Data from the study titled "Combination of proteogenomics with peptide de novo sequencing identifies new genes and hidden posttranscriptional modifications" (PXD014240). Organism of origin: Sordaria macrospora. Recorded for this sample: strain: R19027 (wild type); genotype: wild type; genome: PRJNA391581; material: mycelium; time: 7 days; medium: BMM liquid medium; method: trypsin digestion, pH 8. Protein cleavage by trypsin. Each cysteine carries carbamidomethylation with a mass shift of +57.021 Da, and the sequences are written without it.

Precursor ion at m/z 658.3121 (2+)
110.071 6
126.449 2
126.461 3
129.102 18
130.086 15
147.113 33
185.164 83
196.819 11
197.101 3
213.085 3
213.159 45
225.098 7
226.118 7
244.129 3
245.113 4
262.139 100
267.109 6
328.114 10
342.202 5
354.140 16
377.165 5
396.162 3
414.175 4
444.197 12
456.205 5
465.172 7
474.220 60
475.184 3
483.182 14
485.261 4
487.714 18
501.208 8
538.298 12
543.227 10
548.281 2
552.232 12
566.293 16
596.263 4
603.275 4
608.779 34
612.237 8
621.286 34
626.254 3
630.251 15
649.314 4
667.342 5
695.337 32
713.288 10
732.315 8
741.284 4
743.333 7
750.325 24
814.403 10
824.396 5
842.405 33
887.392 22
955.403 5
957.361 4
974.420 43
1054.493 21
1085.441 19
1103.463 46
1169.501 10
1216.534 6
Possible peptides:
1) VLESHEFPDDK	0.99
Formula: C58H86N14O21 | Monoisotopic mass: 1314.6092 Da | Mass error: +0.3 ppm | Matched intensity: 90% | From protein: FAD dependent oxidoreductase domain-containing protein (SMACR_02862, A0A8S8ZS38) | Species: Sordaria macrospora
Assignments: 262.139 y2, 185.164 a2, 474.220 y4, 1103.463 y9, 213.159 b2, 974.420 y8, 621.286 y5, 608.779 y10²⁺, 842.405 b7, 147.113 y1, 695.337 b6, 750.325 y6, 887.392 y7, 1054.493 b9, 1085.441 y9-H2O, 487.714 y8²⁺, 129.102 y1-H2O, 566.293 b5, 354.140 ESH internal, 130.086 y1-NH3, 483.182 ESHE internal, 444.197 y7²⁺, 552.232 y9²⁺, 538.298 a5, 328.114 PDD internal, 543.227 y9-H2O²⁺, 1169.501 b10, 814.403 a7, 732.315 y6-H2O, 501.208 SHEF internal, 225.098 SH internal, 267.109 HE internal, 1216.534 y10, 110.071 H immonium, 824.396 b7-H2O, 342.202 b3, 456.205 y4-H2O, 667.342 a6, 377.165 y3, 414.175 HEF internal, 245.113 y2-NH3, 603.275 y5-H2O, 649.314 p-H2O²⁺, 213.085 PD internal, 197.101 SH-CO internal, 244.129 y2-H2O, 475.184 FPDD internal, 548.281 b5-H2O